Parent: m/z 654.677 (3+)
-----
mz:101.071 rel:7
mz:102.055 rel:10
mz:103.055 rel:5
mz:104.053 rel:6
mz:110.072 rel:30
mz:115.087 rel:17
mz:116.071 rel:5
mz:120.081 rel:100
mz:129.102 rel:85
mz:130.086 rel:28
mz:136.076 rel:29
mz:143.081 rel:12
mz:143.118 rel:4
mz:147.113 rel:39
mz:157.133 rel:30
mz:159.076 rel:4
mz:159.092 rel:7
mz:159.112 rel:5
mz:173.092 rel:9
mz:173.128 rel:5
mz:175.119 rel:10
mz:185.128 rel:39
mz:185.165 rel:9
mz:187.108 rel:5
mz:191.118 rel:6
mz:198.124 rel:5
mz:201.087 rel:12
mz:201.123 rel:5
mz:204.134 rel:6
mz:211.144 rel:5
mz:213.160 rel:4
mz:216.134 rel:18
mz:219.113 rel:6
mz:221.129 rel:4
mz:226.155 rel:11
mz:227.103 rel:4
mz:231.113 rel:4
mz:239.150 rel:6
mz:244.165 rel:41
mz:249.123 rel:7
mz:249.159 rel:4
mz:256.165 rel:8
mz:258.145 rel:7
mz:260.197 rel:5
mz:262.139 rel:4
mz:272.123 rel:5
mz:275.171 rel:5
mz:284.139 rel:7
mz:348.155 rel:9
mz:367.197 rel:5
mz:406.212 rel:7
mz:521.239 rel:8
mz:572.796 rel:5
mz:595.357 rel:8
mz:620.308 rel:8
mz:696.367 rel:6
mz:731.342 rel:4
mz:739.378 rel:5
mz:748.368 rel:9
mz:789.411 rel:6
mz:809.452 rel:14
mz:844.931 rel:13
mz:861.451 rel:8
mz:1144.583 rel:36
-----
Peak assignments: y1 +K (147.113), y2 +Q (275.171), y3 +M (406.212), y4 +D (521.239), y5 +V (620.308), y6 +Q (748.368), y7 +I (861.451), y9 +PW (1144.583), y9++ (572.796), y13++ (789.411), b2 +LA (185.128), b3 +A (256.165), y1-H2O (129.102), y1-NH3 (130.086), y2-NH3 (258.145), y6-NH3 (731.342), y14-H2O++ (844.931), b4-H2O (367.197), a2 (157.133), internal AA-CO (115.087), internal AA (143.081), internal AS (159.076), internal AE-CO (173.092), internal FA-CO (191.118), internal SK-H2O (198.124), internal AE (201.087), internal SK (216.134), internal FA (219.113), internal KP (226.155), internal AAE (272.123), internal PW (284.139), internal AEF (348.155), internal PWIQVD (739.378), imm Q (101.071), imm E (102.055), imm M (104.053), imm F (120.081), imm W (159.092)
Call: LAAEFASKPWIQVDMQK
How sure: near certain
Alternative assignments: none found
Modifications: none; Calculated mass: 1961.0081 Da; Matched intensity: 72%; Backbone bonds with an ion: 11 of 16; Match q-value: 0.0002; Measured neutral mass: 1961.009 Da; Stretches of unproven order: L1-A2, F5-K8, P9-W10

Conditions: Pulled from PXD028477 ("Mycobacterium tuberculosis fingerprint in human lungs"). The study covers Homo sapiens and Mycobacterium tuberculosis H37Rv. Recorded for this sample: material: exhaled breath condensate; extract: total protein, trypsin digest. The proteins were cleaved with trypsin. Mass spectrometer: Q Exactive HF-X.